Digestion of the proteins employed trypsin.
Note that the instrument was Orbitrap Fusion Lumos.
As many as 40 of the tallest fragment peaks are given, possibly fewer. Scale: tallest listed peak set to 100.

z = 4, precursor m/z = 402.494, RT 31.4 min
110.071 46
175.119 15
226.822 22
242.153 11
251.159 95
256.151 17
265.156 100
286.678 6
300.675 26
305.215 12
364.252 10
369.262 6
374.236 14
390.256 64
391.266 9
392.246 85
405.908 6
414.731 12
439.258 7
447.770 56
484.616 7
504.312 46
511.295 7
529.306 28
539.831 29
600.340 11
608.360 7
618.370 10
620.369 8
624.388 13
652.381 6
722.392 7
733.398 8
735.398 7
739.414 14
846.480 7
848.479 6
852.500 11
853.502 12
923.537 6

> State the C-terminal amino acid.
It is arginine (R).

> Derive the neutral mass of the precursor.
Computed: 1605.947 Da. Method: (m/z − 1.00728) × 4.

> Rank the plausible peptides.
1. (+304.21)-SHALN(+0.98)ATK(+304.21)R 0.99

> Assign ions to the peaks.
- y1+ +R, 175.12
- y4++ +ATK(+304.21), 390.26
- y5++ +N(+0.98), 447.77
- y6++ +L, 504.31
- y7++ +A, 539.83
- y8++ +H, 608.36
- y8+++, 405.91
- b1+ +(+304.21)-S, 392.25
- b2+ +H, 529.31
- b2++, 265.16
- b3+ +A, 600.34
- b3++, 300.68
- b5++ +LN(+0.98), 414.73
- y5-NH3++, 439.26
- b2-H2O+, 511.30
- b2-H2O++, 256.15
- a1+, 364.25
- immonium H, 110.07
- intact tag, 305.22

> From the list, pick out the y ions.
y1, y4, y5, y6, y7 and y8.

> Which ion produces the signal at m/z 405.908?
The signal at m/z 405.908 is annotated y8+++: the last 8 residues (HALNATKR), charge 3+.